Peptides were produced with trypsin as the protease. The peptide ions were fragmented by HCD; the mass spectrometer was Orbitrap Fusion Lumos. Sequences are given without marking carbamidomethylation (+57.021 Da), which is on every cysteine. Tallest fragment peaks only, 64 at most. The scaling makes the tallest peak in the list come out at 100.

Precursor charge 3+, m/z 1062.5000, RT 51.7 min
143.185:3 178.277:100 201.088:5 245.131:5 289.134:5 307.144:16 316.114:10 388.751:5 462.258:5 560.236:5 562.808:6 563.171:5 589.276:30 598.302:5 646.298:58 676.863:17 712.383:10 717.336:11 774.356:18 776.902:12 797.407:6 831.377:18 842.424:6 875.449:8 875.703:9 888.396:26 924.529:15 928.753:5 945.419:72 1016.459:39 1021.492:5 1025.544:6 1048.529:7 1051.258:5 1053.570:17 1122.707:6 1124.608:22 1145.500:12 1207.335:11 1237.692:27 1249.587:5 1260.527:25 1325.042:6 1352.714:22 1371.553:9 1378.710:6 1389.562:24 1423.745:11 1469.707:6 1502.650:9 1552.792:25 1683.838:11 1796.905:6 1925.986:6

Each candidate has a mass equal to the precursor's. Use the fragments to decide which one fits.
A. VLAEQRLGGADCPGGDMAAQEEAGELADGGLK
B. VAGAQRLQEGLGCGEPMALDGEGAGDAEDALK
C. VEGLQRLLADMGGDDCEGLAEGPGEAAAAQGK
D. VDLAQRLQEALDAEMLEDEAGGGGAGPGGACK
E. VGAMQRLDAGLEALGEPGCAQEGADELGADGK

Choice D (VDLAQRLQEALDAEMLEDEAGGGGAGPGGACK).

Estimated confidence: near certain
Marked peaks: 945.42 y12, 646.30 y7, 1016.46 y13, 589.28 y6, 1237.69 b11, 888.40 y11, 1552.79 b14, 1260.53 y15, 1389.56 y16, 1352.71 b12, 1124.61 b10, 774.36 y9, 831.38 y10, 676.86 b12 2+, 1053.57 b9, 307.14 y2, 924.53 b8, 1145.50 y14, 776.90 b14 2+, 1423.75 b13, 717.34 y8, 1683.84 b15, 316.11 DAE internal, 712.38 b13 2+, 1371.55 y16-H2O, 1502.65 y17, 562.81 b10 2+, 842.42 b15 2+, 201.09 EA internal, 245.13 ML internal, 289.13 y2-H2O